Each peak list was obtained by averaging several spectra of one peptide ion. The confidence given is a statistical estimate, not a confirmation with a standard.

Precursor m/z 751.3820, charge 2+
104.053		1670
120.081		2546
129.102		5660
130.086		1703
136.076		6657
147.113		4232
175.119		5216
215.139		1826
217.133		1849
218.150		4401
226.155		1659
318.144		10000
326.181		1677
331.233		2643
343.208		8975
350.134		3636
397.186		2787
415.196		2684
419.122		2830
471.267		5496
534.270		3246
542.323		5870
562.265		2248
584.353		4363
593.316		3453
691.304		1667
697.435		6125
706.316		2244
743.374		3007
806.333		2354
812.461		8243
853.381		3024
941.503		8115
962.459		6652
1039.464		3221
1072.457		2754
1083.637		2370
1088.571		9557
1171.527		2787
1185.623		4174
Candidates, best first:
1) MGDDPKEDLAVLAK [0.90]
Modifications: none; Formula: C64H108N16O23S; Monoisotopic mass: 1500.7494 Da; Cleavages seen: 5 of 13; Order not shown by the fragments: M1-D4, P5-A10
Explained peaks: 542.32 (y(10)²⁺), 129.10 (y(1)-H2O), 218.15 (y(2)), 147.11 (y(1)), 419.12 (b(4)), 1171.53 (b(11)), 1072.46 (b(10)), 331.23 (y(3)), 1083.64 (y(10)), 130.09 (y(1)-NH3), 104.05 (immonium M)

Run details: Sample: Escherichia coli. Fragmentation: HCD.